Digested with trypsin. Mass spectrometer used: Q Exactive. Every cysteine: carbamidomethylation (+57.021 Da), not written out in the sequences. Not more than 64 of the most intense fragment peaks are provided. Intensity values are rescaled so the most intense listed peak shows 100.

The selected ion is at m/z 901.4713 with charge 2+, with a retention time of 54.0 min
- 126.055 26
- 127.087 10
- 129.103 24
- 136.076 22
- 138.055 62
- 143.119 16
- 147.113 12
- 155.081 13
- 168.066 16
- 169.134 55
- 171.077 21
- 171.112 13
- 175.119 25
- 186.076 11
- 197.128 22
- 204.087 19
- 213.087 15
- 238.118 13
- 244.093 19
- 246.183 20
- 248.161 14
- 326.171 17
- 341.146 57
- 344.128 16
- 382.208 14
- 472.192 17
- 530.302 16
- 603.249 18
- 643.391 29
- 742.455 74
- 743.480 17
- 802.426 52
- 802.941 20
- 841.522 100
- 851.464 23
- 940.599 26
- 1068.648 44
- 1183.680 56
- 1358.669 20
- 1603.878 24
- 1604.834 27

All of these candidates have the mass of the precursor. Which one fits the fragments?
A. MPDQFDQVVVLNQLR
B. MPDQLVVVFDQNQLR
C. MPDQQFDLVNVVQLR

MPDQFDQVVVLNQLR, listed as A.

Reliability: confident
Explained peaks: 175.12 y1+ +R | 530.30 y4+ +NQL | 643.39 y5+ +L | 742.46 y6+ +V | 841.52 y7+ +V | 940.60 y8+ +V | 1068.65 y9+ +Q | 1183.68 y10+ +D | 344.13 b3+ +MPD | 472.19 b4+ +Q | 341.15 int. PDQ